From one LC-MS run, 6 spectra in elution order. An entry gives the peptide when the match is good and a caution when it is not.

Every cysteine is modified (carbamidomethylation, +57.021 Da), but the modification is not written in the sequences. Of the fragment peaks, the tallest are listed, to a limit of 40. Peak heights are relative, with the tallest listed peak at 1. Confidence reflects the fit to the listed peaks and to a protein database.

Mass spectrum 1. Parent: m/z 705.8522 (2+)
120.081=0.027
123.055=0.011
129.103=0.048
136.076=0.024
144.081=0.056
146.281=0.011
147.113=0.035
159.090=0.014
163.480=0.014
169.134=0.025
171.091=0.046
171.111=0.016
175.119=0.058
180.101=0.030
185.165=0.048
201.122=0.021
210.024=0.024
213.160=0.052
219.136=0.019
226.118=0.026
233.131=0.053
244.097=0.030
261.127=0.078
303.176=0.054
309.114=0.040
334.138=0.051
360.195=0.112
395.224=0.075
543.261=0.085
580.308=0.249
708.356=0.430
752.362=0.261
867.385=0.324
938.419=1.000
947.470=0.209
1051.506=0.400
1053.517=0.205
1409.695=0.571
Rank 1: VLM[Oxidation]LADGN[Deamidated]GQFTK
Confidence: 98%
Interpreted peaks: 938.419 y9, 1051.506 y10, 867.385 y8, 752.362 y7, 580.308 y5, 360.195 b3, 261.127 internal-LM[Oxidation], 395.224 y3, 233.131 internal-LM[Oxidation]-CO, 213.160 b2, 129.103 y1-H2O, 185.165 a2, 147.113 y1, 120.081 F immonium

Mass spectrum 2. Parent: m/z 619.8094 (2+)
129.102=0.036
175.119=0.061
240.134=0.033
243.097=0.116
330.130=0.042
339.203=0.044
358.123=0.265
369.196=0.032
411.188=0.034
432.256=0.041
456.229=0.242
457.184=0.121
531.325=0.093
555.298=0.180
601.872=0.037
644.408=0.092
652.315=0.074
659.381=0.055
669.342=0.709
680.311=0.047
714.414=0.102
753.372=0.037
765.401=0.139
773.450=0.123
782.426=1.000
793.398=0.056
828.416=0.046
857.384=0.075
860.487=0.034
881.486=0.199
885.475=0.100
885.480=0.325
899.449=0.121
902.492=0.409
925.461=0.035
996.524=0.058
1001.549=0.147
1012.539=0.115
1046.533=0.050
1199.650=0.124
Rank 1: [Formyl]-VDDVINVSGHR
Confidence: 80%
Could also be: [Formyl]-VDDVLNVSGHR 10%
Interpreted peaks, assuming the first: 782.426 y7, 669.342 y6, 358.123 b3, 456.229 y4, 881.486 y8, 555.298 y5, 765.401 y7-NH3, 243.097 b2, 652.315 y6-NH3, 175.119 y1, 996.524 y9, 330.130 a3, 369.196 y3

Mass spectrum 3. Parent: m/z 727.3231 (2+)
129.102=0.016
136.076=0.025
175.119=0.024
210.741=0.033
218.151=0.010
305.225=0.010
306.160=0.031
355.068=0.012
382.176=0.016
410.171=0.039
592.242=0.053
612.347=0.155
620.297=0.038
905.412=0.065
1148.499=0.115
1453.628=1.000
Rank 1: [Formyl]-ERYDEIANEMR
Confidence: 30%
Interpreted peaks: 1148.499 b9, 905.412 b7, 592.242 b4, 620.297 y5, 306.160 y2, 136.076 Y immonium, 175.119 y1

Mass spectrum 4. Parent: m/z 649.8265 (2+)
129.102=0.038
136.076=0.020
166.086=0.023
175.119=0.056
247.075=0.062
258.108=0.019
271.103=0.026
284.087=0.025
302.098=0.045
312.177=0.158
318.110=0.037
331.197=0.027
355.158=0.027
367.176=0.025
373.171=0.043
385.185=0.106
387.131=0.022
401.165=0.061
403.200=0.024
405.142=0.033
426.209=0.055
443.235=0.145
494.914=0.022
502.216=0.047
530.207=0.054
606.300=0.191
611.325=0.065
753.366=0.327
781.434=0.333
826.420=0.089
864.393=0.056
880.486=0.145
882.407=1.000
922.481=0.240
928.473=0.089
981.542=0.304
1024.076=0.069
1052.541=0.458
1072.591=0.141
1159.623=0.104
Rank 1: [Formyl]-M[Oxidation]AASLGIAIDHR
Confidence: 85%
Interpreted peaks: 781.434 y7, 981.542 y9, 312.177 y2, 611.325 y5, 247.075 b2, 175.119 y1, 318.110 b3, 405.142 b4, 387.131 b4-H2O

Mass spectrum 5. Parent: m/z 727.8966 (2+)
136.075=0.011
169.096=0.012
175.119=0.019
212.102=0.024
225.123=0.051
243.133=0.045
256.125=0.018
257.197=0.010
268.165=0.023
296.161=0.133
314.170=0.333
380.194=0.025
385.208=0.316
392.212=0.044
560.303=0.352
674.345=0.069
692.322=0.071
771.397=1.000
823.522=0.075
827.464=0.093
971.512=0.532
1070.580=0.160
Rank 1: [Formyl]-LTAAVSLPNPASSAK
Confidence: 85%
Interpreted peaks: 771.397 y8, 971.512 y10, 560.303 y6, 314.170 b3, 385.208 b4, 1070.580 y11, 296.161 b3-H2O, 674.345 y7, 225.123 b2-H2O, 243.133 b2, 392.212 y4, 380.194 internal-PNPA, 212.102 internal-PN, 169.096 internal-PA

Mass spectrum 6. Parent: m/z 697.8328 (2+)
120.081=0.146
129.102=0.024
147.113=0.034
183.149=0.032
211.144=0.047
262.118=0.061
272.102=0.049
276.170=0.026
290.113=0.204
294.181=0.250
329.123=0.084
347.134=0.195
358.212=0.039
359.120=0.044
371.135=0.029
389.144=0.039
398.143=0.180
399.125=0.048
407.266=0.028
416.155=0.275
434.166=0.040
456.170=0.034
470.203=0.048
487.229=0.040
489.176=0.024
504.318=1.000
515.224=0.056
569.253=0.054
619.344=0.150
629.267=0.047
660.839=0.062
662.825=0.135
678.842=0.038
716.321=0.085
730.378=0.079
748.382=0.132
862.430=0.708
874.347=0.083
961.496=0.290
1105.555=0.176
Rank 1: [Formyl]-NFGSVNEDPIFK
Confidence: 90%
Interpreted peaks: 504.318 y4, 862.430 y7, 961.496 y8, 416.155 b4-H2O, 294.181 y2, 290.113 b2, 347.134 b3, 1105.555 y10, 619.344 y5, 120.081 F immonium, 748.382 y6, 329.123 b3-H2O, 730.378 y6-H2O, 262.118 a2, 515.224 b5-H2O, 272.102 b2-H2O, 211.144 internal-PI, 629.267 b6-H2O, 359.120 internal-NED, 434.166 b4, 358.212 internal-PIF, 147.113 y1, 456.170 internal-NEDP, 183.149 internal-PI-CO, 407.266 y3, 276.170 y2-H2O, 129.102 y1-H2O

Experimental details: Taxon: Chlamydomonas reinhardtii. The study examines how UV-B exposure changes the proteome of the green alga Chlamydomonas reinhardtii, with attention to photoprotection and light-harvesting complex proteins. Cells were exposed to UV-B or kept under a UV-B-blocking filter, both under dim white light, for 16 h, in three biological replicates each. For digestion, trypsin was used. Measured on Q Exactive HF.